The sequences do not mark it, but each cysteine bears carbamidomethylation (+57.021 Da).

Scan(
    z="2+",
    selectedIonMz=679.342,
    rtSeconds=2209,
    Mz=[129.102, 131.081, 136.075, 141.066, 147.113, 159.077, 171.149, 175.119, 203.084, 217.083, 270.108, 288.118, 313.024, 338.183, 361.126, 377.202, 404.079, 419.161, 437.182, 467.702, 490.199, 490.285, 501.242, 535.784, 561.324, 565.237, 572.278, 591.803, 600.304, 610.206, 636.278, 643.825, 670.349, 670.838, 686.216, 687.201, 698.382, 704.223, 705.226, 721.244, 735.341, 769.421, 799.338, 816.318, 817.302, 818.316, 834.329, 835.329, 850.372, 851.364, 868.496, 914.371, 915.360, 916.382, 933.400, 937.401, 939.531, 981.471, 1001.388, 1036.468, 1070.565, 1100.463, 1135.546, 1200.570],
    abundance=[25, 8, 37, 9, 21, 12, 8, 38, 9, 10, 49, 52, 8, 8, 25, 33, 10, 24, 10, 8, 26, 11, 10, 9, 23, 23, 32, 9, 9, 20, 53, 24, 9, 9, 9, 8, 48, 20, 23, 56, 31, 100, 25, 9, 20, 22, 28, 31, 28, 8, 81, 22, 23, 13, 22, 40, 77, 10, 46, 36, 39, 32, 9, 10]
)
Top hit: ASEMAVAHALTEK
Posterior probability: 99%
Alternatives: none close
Modified residues: none
Chemical formula: C57H96N16O20S
Calculated monoisotopic mass: 1356.6708 Da
Share of listed intensity explained: 48%
Bonds covered: 11 of 12
Source protein: T-complex protein 1 subunit gamma (CCT3, P49368)
Species: Homo sapiens
Peak assignments:
ion	m/z
y1	147.11
y3	377.20
y4	490.29
y5	561.32
y6	698.38
y7	769.42
y8	868.50
y9	939.53
y10	1070.57
y10 2+	535.78
y11 2+	600.30
y12 2+	643.83
b2	159.08
b3	288.12
b4	419.16
b5	490.20
b10	981.47
y1-H2O	129.10
y11-NH3 2+	591.80
b2-H2O	141.07
b3-H2O	270.11
b9-H2O	850.37
a2	131.08
p-H2O 2+	670.35
p-NH3 2+	670.84
MA internal	203.08
SE internal	217.08

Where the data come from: Species: Homo sapiens. Fragmentation was done with HCD.